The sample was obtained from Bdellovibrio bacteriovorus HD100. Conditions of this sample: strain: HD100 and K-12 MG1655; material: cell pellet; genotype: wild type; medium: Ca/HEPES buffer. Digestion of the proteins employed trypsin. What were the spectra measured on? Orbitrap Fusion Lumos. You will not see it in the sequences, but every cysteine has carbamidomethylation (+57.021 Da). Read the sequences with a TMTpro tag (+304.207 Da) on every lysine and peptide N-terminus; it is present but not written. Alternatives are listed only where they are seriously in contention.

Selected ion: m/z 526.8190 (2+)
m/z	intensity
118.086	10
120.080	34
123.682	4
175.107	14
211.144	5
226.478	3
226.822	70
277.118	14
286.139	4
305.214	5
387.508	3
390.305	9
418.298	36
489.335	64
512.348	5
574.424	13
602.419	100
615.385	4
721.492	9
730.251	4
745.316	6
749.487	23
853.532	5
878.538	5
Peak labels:
118.086  y1 +V
175.107  y2 +G
418.298  b1 +I
489.335  b2 +A
602.419  b3 +L
749.487  b4 +F
878.538  b5 +E
286.139  y3-18
390.305  a1
574.424  a3
721.492  a4
277.118  internal FE
120.080  imm. F
305.214  cleaved tag
What it could be:
1. IALFEGV: 99%
Chemical formula: C44[13C]7H82N8[15N]2O13 | Mass error: -0.4 ppm | Cleavages seen: 6 of 6 | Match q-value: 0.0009 | Source protein: Large ribosomal subunit protein uL23 (rplW, Q6MJ16) | Organism: Bdellovibrio bacteriovorus | Residues whose order the peaks leave open: none